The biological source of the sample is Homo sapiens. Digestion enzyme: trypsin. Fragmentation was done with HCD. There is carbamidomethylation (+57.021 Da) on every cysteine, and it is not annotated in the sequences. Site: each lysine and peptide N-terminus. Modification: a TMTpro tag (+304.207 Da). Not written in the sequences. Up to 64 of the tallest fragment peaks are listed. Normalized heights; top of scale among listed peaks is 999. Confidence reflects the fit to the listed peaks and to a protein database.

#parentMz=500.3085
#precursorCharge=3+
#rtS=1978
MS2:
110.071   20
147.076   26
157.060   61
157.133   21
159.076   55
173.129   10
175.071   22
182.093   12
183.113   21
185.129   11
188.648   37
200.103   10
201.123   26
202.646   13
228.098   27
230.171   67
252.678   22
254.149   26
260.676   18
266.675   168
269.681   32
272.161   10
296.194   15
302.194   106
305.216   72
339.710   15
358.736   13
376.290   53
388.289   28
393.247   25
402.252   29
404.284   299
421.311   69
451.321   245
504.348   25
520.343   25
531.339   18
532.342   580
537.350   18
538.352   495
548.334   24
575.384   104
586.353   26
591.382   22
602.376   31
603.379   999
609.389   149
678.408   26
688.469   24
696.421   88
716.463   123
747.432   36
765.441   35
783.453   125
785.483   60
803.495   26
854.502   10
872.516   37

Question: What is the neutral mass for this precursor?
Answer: The value is 1497.904 Da, the product of (m/z − 1.00728) and 3.

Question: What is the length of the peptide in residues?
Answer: 9 amino acid residues.

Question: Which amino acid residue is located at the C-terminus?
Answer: K (lysine).

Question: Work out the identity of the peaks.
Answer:
| m/z | ion |
|---|---|
| 451.321 | y1+ +K |
| 538.352 | y2+ +S |
| 269.681 | y2++ |
| 609.389 | y3+ +A |
| 696.421 | y4+ +S |
| 783.453 | y5+ +S |
| 404.284 | b1+ +V |
| 532.342 | b2+ +Q |
| 603.379 | b3+ +A |
| 716.463 | b4+ +L |
| 803.495 | b5+ +S |
| 520.343 | y2-H2O+ |
| 260.676 | y2-H2O++ |
| 591.382 | y3-H2O+ |
| 296.194 | y3-H2O++ |
| 678.408 | y4-H2O+ |
| 339.710 | y4-H2O++ |
| 765.441 | y5-H2O+ |
| 586.353 | b3-NH3+ |
| 785.483 | b5-H2O+ |
| 872.516 | b6-H2O+ |
| 376.290 | a1+ |
| 504.348 | a2+ |
| 575.384 | a3+ |
| 688.469 | a4+ |
| 147.076 | int. SS-CO |
| 157.060 | int. SS-H2O |
| 157.133 | int. AL-CO |
| 159.076 | int. SA |
| 173.129 | int. LS-CO |
| 175.071 | int. SS |
| 183.113 | int. LS-H2O |
| 185.129 | int. AL |
| 200.103 | int. QA |
| 201.123 | int. LS |
| 254.149 | int. ALS-H2O |
| 272.161 | int. ALS |
| 305.216 | whole tag |

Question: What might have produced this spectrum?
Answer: VQALSSASK (almost certain, 99%)

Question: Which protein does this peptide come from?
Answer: EF-hand domain-containing protein D1 (EFHD1, Q9BUP0), residues 196 to 204.

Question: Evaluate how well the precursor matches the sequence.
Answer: The mass error is +1.7 ppm, as the calculated m/z is 500.3077.

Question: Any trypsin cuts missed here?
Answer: Missed cleavages: none.